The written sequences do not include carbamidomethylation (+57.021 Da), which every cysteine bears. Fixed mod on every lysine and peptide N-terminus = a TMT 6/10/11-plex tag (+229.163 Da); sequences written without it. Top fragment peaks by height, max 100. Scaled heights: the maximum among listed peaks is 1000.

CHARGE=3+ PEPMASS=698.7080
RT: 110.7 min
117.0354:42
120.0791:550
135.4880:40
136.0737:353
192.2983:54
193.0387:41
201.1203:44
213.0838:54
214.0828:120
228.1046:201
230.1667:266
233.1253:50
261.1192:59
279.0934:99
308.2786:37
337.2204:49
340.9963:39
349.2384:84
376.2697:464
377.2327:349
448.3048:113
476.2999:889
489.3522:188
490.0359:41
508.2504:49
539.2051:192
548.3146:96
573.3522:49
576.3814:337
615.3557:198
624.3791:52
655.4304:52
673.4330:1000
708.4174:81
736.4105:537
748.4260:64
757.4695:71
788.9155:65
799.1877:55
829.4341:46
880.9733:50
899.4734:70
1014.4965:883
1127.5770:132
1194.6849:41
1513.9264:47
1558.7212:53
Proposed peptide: FVPYYDLFM(ox)PSLK (99%)
Modifications: oxidation on M9; Explained intensity: 81%; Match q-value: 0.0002; Protein's organism: Mus musculus
Fragment annotation: y4+ = 673.43 | b2+ = 476.30 | b6+ = 1014.50 | imm(F) = 120.08 | b4+ = 736.41 | y1+ = 376.27 | imm(Y) = 136.07 | b1+ = 377.23 | y3+ = 576.38 | intact tag = 230.17 | int PYYD = 539.21 | y2+ = 489.35 | b7+ = 1127.58 | a2+ = 448.30 | int YD = 279.09 | a1+ = 349.24 | a4+ = 708.42 | b5+ = 899.47 | int PY = 261.12 | int PY-CO = 233.13 | b3+ = 573.35 | y4++ = 337.22 | int SL = 201.12

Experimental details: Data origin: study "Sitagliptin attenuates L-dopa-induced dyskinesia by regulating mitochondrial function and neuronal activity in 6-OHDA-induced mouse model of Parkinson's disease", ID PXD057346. Material from Mus musculus was analysed. Striatal proteins digested on S-Trap with trypsin/LysC, TMT 11-plex labelled, pooled, high-pH reversed-phase fractionated into 24 fractions; nanoLC on C18 with Orbitrap Exploris 240 plus FAIMS Pro (CV -45/-60), HCD MS/MS. Sample details: run type: fraction series; material: striatum; mixed conditions: vehicle + L-dopa and sitagliptin + L-dopa; fraction: fraction 09. The peptides come from proteins digested with trypsin. MS/MS on Orbitrap Exploris 240, fragmentation by HCD.